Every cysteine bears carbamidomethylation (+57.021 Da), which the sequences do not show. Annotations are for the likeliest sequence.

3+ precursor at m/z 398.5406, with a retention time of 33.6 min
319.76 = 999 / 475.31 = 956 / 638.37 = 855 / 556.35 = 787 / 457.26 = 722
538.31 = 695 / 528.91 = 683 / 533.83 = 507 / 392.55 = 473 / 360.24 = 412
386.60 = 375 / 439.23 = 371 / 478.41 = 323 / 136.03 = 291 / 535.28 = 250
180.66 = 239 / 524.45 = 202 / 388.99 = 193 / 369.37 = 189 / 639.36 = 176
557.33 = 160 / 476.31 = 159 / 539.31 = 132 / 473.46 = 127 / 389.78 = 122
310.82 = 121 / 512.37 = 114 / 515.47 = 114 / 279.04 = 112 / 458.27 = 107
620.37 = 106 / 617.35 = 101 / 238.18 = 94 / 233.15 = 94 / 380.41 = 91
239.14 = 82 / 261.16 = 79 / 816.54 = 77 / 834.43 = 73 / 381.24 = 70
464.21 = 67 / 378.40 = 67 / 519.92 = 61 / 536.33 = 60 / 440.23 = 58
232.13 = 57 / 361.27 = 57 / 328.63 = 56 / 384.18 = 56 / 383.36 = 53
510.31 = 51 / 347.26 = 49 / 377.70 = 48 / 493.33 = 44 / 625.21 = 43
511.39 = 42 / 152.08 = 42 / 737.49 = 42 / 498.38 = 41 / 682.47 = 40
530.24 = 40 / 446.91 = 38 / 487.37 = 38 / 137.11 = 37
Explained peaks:
319.76  y5²⁺
475.31  y4
638.37  y5
556.35  b5
457.26  b4
538.31  b5-H2O
528.91  y9²⁺
392.55  precursor-H2O³⁺
360.24  y3
439.23  b4-H2O
478.41  y8²⁺
136.03  imm(Y)
180.66  y3²⁺
524.45  b9²⁺
369.37  y6²⁺
639.36  y5 isotope
557.33  b5 isotope
476.31  y4 isotope
539.31  b5-H2O isotope
310.82  y5-H2O²⁺
515.47  b9-H2O²⁺
279.04  b5²⁺
620.37  y5-H2O
238.18  y4²⁺
834.43  b7
440.23  b4-H2O isotope
361.27  y3 isotope
737.49  y6
Proposed sequence: HTFAVYDGRK
Estimated confidence: 99%
Mods: none; Elemental formula: C54H80N16O15; Theoretical neutral mass: 1192.5989 Da; Mass error: +0.9 ppm; Cleavages seen: 7 of 9; Protein match: Small ribosomal subunit protein uS19 (rpsS, A6QJ88); Protein's organism: Staphylococcus aureus; Stretches of unproven order: F3-A4, G8-R9

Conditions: Sample species: Staphylococcus aureus subsp. aureus str. Newman. The proteins underwent trypsin digestion. Ions fragmented via CID. Expect fragment mass errors of up to 0.5 m/z.